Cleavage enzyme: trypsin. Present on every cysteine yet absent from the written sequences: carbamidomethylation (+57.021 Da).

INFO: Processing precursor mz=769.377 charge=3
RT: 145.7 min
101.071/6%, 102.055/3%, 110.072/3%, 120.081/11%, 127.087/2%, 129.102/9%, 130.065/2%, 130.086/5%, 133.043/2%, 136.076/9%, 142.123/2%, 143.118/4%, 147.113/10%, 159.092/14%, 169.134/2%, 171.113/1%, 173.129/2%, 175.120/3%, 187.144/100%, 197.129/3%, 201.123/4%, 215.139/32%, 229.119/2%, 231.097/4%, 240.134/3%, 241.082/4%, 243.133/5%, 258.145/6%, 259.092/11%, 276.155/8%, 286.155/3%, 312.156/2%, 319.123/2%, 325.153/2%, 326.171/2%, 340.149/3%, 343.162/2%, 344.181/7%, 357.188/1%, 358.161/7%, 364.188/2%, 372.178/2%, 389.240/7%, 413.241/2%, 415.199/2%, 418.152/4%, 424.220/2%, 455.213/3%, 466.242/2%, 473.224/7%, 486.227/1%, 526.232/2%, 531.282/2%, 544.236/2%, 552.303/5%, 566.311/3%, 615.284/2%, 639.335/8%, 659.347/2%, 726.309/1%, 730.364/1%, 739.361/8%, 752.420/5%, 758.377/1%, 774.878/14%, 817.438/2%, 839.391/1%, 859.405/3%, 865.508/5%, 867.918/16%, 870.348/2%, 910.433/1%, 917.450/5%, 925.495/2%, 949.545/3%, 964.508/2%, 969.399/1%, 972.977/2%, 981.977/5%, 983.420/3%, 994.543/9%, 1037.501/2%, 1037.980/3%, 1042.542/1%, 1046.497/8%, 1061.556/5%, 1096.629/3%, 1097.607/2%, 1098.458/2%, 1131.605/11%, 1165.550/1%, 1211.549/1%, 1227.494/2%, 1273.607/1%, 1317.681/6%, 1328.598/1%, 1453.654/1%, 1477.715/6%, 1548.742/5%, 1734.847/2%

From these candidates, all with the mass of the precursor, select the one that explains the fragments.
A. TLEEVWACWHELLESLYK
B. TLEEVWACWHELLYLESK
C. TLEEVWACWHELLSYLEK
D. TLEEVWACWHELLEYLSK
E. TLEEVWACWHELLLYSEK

C, i.e. TLEEVWACWHELLSYLEK. Looking at matched b and y ions, we get 22 for A, 22 for B, 25 for C, 22 for D and 23 for E.

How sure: 99%
Identified fragments: 187.14 is a2, 215.14 is b2, 867.92 is y13++, 774.88 is y12++, 159.09 is imm W, 259.09 is EE internal, 1131.61 is y9, 147.11 is y1, 136.08 is imm Y, 129.10 is y1-H2O, 994.54 is y8, 639.34 is y5, 276.16 is y2, 1046.50 is y16++, 739.36 is y11++, 389.24 is y3, 358.16 is EEV internal, 473.22 is b4, 344.18 is b3, 1477.72 is y11, 258.15 is y2-H2O, 1317.68 is y10, 865.51 is y7, 130.09 is y1-NH3, 243.13 is LE internal, 981.98 is y15++, 917.45 is y14++, 752.42 is y6, 1548.74 is y12, 552.30 is y4, 201.12 is LS internal, 241.08 is EE-H2O internal, 231.10 is EE-CO internal, 418.15 is WAC internal, 566.31 is y9++, 102.06 is imm E, 1037.98 is y16-NH3++, 286.16 is VW internal, 197.13 is b2-H2O, 110.07 is imm H, 859.41 is y13-NH3++, 340.15 is EEV-H2O internal, 455.21 is b4-H2O, 1037.50 is y16-H2O++, 229.12 is EV internal, 133.04 is imm C(cam), 372.18 is LEE internal, 326.17 is b3-H2O, 972.98 is y15-H2O++, 173.13 is LS-CO internal, 659.35 is y10++, 415.20 is EVW internal, 544.24 is EEVW internal, 1734.85 is y13, 364.19 is LSY internal, 758.38 is b6, 730.36 is y11-H2O++